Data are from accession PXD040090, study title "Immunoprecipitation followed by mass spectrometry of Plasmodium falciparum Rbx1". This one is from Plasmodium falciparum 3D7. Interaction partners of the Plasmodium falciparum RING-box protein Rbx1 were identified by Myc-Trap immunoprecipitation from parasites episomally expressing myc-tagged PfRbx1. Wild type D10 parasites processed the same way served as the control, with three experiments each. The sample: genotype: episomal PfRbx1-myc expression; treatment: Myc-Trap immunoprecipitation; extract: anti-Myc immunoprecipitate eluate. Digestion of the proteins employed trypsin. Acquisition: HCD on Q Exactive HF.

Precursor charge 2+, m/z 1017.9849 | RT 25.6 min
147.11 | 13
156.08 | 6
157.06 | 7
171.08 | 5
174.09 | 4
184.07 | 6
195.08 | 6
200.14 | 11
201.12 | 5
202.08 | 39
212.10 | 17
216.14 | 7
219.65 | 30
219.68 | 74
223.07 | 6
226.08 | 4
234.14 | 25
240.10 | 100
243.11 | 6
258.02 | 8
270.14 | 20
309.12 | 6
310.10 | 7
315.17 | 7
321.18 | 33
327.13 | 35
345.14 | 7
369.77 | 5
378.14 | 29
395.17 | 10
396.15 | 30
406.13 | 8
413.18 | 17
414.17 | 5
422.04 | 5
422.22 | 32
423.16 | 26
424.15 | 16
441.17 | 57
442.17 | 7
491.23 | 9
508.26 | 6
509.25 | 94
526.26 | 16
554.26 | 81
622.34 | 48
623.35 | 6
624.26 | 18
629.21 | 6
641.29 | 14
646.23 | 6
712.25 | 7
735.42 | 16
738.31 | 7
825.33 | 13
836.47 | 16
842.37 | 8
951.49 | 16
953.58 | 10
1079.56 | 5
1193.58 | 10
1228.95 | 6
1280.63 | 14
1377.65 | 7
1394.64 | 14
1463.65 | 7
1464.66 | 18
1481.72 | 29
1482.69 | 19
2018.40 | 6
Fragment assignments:
* 240.10 = b2
* 509.25 = y5
* 554.26 = b5
* 441.17 = b4
* 622.34 = y6
* 202.08 = SN internal
* 327.13 = b3
* 321.18 = y3
* 422.22 = y4
* 1481.72 = y14
* 423.16 = b4-H2O
* 234.14 = y2
* 624.26 = b6-NH3
* 1464.66 = y14-NH3
* 413.18 = a4
* 212.10 = a2
* 836.47 = y8
* 951.49 = y9
* 424.15 = b4-NH3
* 526.26 = a5
* 735.42 = y7
* 1280.63 = y12
* 641.29 = b6
* 825.33 = b8-NH3
* 147.11 = y1
* 1193.58 = y11
* 842.37 = b8
* 310.10 = b3-NH3
* 315.17 = SNI internal
* 738.31 = b7-NH3
* 1377.65 = y13-NH3
* 216.14 = y2-H2O
* 184.07 = SN-H2O internal
* 309.12 = b3-H2O
* 223.07 = b2-NH3
* 243.11 = NQ internal
* 1079.56 = y10
* 201.12 = IS internal
* 174.09 = SN-CO internal
Call: [Gln->pyro-Glu]-QQSNISNSNQDTLLSTSSK, probability 99%
Mods: cyclisation to pyroglutamate on the N-terminus | Formula: C81H135N25O36 | Theoretical neutral mass: 2033.9502 Da | Precursor error: +2.5 ppm | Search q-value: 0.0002 | Species: Plasmodium falciparum | Neutral mass: 2033.955 Da